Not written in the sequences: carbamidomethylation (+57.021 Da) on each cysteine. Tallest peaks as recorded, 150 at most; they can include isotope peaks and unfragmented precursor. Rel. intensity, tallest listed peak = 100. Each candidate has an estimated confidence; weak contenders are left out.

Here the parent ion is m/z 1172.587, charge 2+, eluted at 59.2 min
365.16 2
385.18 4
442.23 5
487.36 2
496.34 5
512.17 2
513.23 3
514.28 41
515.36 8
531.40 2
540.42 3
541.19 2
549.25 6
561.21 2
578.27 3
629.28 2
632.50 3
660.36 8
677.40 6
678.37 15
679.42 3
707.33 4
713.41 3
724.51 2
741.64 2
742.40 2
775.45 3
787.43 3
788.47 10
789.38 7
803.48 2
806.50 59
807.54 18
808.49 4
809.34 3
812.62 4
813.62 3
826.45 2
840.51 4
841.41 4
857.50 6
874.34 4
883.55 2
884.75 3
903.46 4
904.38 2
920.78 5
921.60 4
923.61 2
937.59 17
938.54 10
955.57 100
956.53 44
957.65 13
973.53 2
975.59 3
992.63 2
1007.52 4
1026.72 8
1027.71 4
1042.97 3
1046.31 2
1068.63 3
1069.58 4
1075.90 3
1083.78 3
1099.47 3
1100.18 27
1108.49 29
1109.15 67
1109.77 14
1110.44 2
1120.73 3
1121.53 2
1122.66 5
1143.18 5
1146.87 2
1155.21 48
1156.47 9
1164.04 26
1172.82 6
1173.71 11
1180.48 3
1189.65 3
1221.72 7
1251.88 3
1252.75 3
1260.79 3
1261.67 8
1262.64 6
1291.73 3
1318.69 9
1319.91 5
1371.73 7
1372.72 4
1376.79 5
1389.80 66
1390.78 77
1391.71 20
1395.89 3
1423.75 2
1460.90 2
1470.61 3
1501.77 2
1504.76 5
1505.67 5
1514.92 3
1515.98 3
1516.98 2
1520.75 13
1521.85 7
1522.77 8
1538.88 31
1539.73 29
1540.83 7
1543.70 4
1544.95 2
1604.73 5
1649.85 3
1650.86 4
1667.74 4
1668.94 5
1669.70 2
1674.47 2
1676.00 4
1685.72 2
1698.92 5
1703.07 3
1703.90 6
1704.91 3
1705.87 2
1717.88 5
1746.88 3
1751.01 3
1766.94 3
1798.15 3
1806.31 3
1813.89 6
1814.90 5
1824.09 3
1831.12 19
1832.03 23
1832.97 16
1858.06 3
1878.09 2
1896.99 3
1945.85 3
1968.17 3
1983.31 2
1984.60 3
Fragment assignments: b8 = 955.57; y12 = 1389.80; y7 = 806.50; b8 13C = 956.53; b4 = 514.28; b13 = 1538.88; b13 13C = 1539.73; y19^2 = 1108.49; y16 13C = 1832.03; y16 = 1831.12; y7 13C = 807.54; b8-H2O = 937.59; b13-H2O = 1520.75; y7-H2O = 788.47; y11 = 1318.69; b9 = 1026.72; b4 13C = 515.36; y12-H2O = 1371.73; y6 = 677.40; y13 = 1504.76; y15-H2O = 1698.92; b14 13C = 1668.94; b4-H2O = 496.34; y13 13C = 1505.67; b14 = 1667.74; b14-NH3 = 1650.86; b7 = 840.51; a7 = 812.62; b9 13C = 1027.71; b10 = 1189.65; y9 = 1068.63; b14-H2O = 1649.85; a6 = 713.41; b15 = 1766.94; b6-NH3 = 724.51; b12 = 1423.75
Best hit: ERIDNLVDAYSFDEVGAFRK (99%)
Modified residues: none
Share of listed intensity explained: 46%
Backbone bonds with an ion: 11 of 19
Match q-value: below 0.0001
Observed mass: 2343.159 Da
Residues the ladder does not order: R2-D4, N5-V7, G16-K20

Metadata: Sample: Cutibacterium granulosum DSM 20700. Digestion enzyme: trypsin. Data were collected with CID fragmentation on Orbitrap Fusion Lumos. MS2 resolution: low (0.5 m/z tolerance).